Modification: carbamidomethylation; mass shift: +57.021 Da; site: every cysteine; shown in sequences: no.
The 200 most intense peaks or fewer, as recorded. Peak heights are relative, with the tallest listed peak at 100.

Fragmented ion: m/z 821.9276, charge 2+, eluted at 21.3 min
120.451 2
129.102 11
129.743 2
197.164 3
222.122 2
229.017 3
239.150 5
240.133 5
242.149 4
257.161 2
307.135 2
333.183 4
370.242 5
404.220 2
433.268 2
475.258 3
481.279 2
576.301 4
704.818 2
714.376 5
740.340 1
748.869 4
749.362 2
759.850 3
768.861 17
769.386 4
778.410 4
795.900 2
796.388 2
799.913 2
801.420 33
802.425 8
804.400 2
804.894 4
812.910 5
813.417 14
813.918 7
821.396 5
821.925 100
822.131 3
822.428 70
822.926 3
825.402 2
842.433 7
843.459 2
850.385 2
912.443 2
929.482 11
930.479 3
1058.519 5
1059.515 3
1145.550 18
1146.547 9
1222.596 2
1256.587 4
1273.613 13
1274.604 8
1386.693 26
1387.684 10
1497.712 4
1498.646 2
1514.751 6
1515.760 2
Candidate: KQLQSEQPQTAAARS (0.99)
Modified residues: none
Molecular formula: C67H115N23O25
Precursor error: -1.7 ppm
Matched intensity: 80%
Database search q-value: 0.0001
Source protein: V-type proton ATPase subunit H (ATP6V1H, Q9UI12)
Species: Homo sapiens
Stretches of unproven order: P8-Q9, A13-S15
Explained peaks: 239.150 b2-H2O, 240.133 b2-NH3, 242.149 QL internal, 257.161 b2, 333.183 y3, 370.242 b3, 404.220 y4, 475.258 y5, 481.279 b4-NH3, 576.301 y6, 714.376 b6, 748.869 y14-H2O^2, 801.420 y8, 802.425 y8 13C, 812.910 precursor-H2O^2, 813.417 precursor-NH3^2, 813.918 precursor-NH3^2 13C, 821.925 precursor^2, 822.428 precursor^2 13C, 822.926 precursor^2 13C2, 825.402 b7-NH3, 842.433 b7, 912.443 y9-NH3, 929.482 y9, 930.479 y9 13C, 1058.519 y10, 1059.515 y10 13C, 1145.550 y11, 1146.547 y11 13C, 1222.596 b11-NH3, 1256.587 y12-NH3, 1273.613 y12, 1386.693 y13, 1497.712 y14-NH3, 1514.751 y14, 1515.760 y14 13C

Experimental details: Taxonomy: Homo sapiens. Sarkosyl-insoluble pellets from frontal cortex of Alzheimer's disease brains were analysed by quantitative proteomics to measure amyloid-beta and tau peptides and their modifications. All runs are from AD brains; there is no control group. Recorded for this sample: material: frontal cortex; clinical group: Alzheimer's disease. enzyme=Lys-N. Spectra were recorded on Orbitrap Eclipse using HCD fragmentation.